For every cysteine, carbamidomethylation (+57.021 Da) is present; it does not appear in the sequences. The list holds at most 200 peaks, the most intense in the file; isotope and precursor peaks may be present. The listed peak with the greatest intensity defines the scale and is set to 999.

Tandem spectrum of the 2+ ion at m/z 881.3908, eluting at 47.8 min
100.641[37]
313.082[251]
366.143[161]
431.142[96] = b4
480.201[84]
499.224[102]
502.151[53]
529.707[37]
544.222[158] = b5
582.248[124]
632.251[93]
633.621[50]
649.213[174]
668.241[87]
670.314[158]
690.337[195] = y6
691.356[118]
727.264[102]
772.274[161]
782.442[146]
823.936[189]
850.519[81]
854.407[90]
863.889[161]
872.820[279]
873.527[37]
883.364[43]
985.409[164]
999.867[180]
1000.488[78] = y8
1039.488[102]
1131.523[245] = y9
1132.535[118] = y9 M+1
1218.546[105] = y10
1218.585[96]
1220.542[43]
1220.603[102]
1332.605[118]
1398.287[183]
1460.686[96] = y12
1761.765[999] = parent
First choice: EGDEISMFYDPMISK
Match confidence: 0.90
PTMs: none
Molecular formula: C77H116N16O27S2
Calculated mass: 1760.7637 Da
Matched intensity: 35%
Backbone bonds with an ion: 6 of 14
Source protein: propionyl-CoA carboxylase (CCNA_02261, A0A0H3CA85)
Protein positions: 383-397

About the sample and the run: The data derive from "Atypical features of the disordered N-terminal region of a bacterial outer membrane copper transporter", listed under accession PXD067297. The biological source of the sample is Caulobacter vibrioides NA1000. Sample details: strain: NA1000; medium: PYE. The proteins had been digested by trypsin. Run on timsTOF Pro.